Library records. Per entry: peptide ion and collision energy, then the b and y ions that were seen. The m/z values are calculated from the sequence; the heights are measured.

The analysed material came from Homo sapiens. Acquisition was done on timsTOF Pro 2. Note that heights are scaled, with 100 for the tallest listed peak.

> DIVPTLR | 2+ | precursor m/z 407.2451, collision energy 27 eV
288.203 30 y2
389.251 9 y3
486.303 100 y4
526.287 20 b5
585.372 60 y5
698.456 4 y6

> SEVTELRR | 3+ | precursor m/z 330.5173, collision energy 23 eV
287.177 52 y4^2
331.220 12 y2
337.701 77 y5^2
387.235 100 y6^2
444.304 23 y3
451.756 47 y7^2
573.347 47 y4
674.394 24 y5
773.463 52 y6

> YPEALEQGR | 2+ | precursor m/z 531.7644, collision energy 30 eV
261.123 13 b2
360.199 33 y3
390.166 29 b3
461.203 22 b4
489.242 45 y4
574.287 30 b5
602.326 43 y5
673.363 65 y6
703.330 29 b6
802.405 100 y7
831.388 27 b7
899.458 51 y8

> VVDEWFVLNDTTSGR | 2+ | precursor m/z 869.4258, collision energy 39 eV
443.214 100 b4
521.268 44 y5
629.293 82 b5
636.295 33 y6
750.338 85 y7
776.361 46 b6
863.422 54 y8
962.490 56 y9
1109.559 14 y10
1295.638 61 y11

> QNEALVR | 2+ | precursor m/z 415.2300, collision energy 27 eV
274.187 51 y2
387.271 26 y3
458.309 35 y4
556.273 44 b5
587.351 100 y5
655.341 57 b6
701.394 50 y6

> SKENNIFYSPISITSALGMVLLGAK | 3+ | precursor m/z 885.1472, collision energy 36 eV
501.340 56 y5
580.839 97 y12^2
600.408 96 y6
647.327 52 b11^2
680.897 67 y14^2
686.347 64 b6
731.448 61 y7
785.965 79 y16^2
788.470 74 y8
797.909 45 b14^2
829.482 100 y17^2
833.415 68 b7
876.944 67 b16^2
901.554 82 y9
933.486 52 b17^2
961.997 38 b18^2
972.591 78 y10
984.547 44 y19^2
996.479 71 b8
1027.517 55 b19^2
1059.623 32 y11
1083.510 47 b9
1160.671 72 y12
1293.647 38 b11
1360.787 10 y14